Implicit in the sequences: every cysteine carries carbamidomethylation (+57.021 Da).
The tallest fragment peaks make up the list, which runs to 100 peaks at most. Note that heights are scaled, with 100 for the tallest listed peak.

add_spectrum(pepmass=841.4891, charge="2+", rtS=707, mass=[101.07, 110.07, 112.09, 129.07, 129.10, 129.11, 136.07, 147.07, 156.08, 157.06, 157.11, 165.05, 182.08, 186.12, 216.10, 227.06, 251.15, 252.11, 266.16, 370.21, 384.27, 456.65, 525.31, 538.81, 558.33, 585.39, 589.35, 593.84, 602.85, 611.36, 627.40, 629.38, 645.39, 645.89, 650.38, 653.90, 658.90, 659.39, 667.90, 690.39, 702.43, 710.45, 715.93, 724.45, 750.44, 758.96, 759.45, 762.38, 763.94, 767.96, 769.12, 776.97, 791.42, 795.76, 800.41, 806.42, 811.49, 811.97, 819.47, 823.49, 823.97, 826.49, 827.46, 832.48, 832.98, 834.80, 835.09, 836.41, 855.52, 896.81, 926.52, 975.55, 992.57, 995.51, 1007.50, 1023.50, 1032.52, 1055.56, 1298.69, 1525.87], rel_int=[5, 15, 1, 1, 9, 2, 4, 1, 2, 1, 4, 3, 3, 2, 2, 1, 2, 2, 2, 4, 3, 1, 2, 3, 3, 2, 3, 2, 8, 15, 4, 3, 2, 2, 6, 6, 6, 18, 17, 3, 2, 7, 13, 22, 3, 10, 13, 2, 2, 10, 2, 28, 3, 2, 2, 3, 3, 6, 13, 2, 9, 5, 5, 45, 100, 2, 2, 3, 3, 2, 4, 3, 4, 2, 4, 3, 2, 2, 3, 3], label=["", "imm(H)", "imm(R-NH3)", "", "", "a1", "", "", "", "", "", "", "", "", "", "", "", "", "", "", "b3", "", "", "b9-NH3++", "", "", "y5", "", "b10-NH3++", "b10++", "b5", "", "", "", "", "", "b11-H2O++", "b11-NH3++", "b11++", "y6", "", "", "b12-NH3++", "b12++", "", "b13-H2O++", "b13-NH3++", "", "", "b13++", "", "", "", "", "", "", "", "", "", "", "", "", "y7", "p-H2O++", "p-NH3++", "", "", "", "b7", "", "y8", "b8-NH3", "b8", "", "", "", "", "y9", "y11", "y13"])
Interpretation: RVKSREVHTKIISE
Confidence in the match: 99%
Calculated mass: 1680.9635 Da
Cleavages seen: 11 of 13
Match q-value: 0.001
Measured neutral mass: 1680.964 Da
Peptide ends: one end was not made by the enzyme
Order taken from the database: V2-K3, S4-R5

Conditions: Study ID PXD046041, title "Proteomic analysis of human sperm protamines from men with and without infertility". The sample is from Homo sapiens. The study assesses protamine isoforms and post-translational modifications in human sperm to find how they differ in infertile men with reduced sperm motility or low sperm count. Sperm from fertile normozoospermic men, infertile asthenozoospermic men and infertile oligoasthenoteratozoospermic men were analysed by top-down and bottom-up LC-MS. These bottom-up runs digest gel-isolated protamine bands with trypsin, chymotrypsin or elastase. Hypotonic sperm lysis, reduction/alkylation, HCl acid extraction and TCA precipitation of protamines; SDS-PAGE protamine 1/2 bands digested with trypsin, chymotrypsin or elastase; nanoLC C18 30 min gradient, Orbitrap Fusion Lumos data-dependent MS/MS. The sample: material: sperm; extract: acid-extracted protamines, gel bands of protamine 1 and 2. Protease: chymotrypsin. The peptides were measured on Orbitrap Fusion Lumos.